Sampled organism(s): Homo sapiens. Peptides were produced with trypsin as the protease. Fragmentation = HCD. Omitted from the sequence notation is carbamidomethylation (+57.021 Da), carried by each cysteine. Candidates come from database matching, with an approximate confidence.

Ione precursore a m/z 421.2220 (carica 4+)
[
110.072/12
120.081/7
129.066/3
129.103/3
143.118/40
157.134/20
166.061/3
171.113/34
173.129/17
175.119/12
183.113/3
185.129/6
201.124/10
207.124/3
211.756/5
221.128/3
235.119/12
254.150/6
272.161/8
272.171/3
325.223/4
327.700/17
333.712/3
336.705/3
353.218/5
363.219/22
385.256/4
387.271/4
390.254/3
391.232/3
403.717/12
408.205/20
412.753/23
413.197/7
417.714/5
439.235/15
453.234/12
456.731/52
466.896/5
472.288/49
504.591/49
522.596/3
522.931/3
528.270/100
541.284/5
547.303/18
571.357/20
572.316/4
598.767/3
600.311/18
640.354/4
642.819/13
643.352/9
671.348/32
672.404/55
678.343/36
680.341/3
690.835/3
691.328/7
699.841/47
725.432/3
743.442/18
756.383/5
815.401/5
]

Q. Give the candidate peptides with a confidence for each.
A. VALNSREPHMCLVR
P(correct): 0.99

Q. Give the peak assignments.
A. 110.072 is H immonium; 143.118 is a2; 157.134 is AL-CO internal; 171.113 is b2; 175.119 is y1; 185.129 is AL internal; 207.124 is PH-CO internal; 235.119 is PH internal; 387.271 is y3; 408.205 is y6++; 456.731 is y7++; 466.896 is y11+++; 504.591 is y12+++; 528.270 is y13+++; 547.303 is y4; 642.819 is y10++; 678.343 is y5; 690.835 is y11-H2O++; 691.328 is y11-NH3++; 699.841 is y11++; 756.383 is y12++; 815.401 is y6